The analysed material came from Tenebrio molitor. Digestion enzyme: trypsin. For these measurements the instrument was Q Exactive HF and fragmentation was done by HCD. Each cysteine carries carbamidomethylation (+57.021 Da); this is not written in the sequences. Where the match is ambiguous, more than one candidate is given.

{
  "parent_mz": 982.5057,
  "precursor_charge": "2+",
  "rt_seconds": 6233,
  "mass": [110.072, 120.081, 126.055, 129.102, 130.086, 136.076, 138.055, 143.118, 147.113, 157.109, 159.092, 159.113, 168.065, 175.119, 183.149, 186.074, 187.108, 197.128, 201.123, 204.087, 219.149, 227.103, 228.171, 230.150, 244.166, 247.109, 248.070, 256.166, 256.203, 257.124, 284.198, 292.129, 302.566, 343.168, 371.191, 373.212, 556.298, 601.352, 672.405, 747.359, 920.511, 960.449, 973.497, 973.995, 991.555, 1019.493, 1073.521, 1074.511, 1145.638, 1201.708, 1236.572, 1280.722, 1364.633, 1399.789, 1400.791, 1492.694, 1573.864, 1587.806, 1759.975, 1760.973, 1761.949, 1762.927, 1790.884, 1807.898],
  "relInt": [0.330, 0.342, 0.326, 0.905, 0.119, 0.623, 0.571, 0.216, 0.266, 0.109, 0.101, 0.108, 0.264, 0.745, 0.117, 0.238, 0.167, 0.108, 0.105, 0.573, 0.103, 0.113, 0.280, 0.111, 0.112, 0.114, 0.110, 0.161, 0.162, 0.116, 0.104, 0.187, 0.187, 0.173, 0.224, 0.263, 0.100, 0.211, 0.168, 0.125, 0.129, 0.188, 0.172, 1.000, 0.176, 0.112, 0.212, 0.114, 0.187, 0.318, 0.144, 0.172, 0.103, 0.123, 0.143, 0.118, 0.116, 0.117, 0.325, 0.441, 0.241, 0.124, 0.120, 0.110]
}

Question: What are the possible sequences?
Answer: RGEQYYYLYQQLLAR [99%]

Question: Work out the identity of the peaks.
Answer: 973.995: prec-NH3++ | 175.119: y(1)+ | 136.076: imm Y | 1073.521: b(8)+ | 343.168: b(3)+ | 973.497: prec-H2O++ | 1236.572: b(9)+ | 1790.884: y(14)-NH3+ | 1492.694: b(11)+ | 1807.898: y(14)+ | 157.109: y(1)-H2O+ | 1364.633: b(10)+

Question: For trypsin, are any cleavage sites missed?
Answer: 1 found, after R1.

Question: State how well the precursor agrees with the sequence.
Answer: The calculated m/z is 982.5049, so the error is +0.8 ppm.

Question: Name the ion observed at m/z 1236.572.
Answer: The peak at m/z 1236.572 is b(9)+: the first 9 residues (RGEQYYYLY), charge 1+.

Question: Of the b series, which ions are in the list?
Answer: b3, b8, b9, b10 and b11.